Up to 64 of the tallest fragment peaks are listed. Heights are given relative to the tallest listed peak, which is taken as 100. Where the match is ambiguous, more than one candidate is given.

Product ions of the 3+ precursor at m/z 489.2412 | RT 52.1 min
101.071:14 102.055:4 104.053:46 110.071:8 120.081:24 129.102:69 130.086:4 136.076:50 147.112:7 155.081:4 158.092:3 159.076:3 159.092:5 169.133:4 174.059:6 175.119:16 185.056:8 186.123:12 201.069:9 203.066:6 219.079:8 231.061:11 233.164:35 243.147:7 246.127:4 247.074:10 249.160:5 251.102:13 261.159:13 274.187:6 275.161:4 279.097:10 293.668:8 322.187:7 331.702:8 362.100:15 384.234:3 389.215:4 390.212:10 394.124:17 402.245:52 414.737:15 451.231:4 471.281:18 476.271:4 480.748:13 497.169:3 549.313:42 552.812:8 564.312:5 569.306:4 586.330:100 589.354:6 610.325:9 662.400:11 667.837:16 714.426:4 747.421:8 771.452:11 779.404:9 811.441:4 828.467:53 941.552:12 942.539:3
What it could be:
1) MDDYLGGKPVQSR (high, 99%)
Mods: none | Formula: C62H100N18O21S | Calculated monoisotopic mass: 1464.7031 Da | Mass error: -0.9 ppm | Backbone bonds with an ion: 10 of 12 | Protein match: Scinderin (Scin, Q60604) | Species: Mus musculus | Observed mass: 1464.702 Da
Peak identities: 175.12 -> y1 +R | 390.21 -> y3 +QS | 586.33 -> y5 +PV | 293.67 -> y5^2 | 714.43 -> y6 +K | 771.45 -> y7 +G | 828.47 -> y8 +G | 414.74 -> y8^2 | 941.55 -> y9 +L | 471.28 -> y9^2 | 552.81 -> y10^2 +Y | 610.33 -> y11^2 +D | 667.84 -> y12^2 +D | 247.07 -> b2 +MD | 362.10 -> b3 +D | 158.09 -> y1-NH3 | 569.31 -> y5-NH3 | 811.44 -> y8-NH3 | 219.08 -> a2 | 186.12 -> internal GK | 203.07 -> internal DD-CO | 231.06 -> internal DD | 243.15 -> internal GGK | 251.10 -> internal DY-CO | 279.10 -> internal DY | 394.12 -> internal DDY | 101.07 -> immonium Q | 104.05 -> immonium M | 136.08 -> immonium Y

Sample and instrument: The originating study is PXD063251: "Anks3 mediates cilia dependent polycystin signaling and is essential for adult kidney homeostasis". The material is from Mus musculus. Digestion protease: trypsin. Data were collected on Q Exactive Plus.